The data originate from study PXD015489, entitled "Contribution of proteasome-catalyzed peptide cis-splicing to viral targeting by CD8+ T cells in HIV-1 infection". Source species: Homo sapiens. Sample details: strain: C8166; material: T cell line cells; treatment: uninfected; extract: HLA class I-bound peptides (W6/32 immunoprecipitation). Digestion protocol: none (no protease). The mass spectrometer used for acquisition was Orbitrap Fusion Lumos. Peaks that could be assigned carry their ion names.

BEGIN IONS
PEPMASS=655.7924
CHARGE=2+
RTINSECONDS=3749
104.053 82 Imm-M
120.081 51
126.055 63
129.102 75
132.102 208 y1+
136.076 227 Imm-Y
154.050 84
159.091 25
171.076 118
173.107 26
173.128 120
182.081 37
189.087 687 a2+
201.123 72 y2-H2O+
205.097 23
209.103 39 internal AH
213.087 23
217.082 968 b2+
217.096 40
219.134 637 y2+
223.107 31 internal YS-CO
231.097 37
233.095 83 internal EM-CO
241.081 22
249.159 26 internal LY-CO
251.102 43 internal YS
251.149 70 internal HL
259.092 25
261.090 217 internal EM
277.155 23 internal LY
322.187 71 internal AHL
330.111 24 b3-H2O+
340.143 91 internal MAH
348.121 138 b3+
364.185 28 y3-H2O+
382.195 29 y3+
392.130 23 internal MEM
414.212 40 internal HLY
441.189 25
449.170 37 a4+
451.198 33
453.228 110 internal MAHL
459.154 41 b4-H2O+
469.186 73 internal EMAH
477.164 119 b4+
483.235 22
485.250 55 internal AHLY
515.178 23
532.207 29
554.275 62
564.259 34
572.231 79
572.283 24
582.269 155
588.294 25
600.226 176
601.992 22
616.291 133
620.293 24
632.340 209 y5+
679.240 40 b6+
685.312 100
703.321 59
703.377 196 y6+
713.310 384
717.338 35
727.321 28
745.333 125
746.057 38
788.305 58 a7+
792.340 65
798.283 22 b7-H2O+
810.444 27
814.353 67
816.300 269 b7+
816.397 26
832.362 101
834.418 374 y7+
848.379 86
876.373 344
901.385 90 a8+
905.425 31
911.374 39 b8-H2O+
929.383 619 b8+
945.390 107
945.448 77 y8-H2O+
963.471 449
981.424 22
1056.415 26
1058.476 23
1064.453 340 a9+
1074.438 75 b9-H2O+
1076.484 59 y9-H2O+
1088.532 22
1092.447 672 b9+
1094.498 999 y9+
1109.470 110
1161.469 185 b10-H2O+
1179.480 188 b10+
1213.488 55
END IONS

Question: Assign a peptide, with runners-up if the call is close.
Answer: SEMEMAHLYSL
P(correct): 0.99
Other contenders: n/a

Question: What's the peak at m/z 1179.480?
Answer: m/z 1179.480 is identified as b10+, representing the first 10 residues (SEMEMAHLYS), charge 1+.

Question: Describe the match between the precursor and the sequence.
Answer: The mass error is +1.5 ppm, as the calculated m/z is 655.7914.

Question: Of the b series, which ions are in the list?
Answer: b2, b3, b4, b6, b7, b8, b9 and b10.

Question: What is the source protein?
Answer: Mitochondrial import receptor subunit TOM70 (TOMM70, O94826), residues 577 to 587.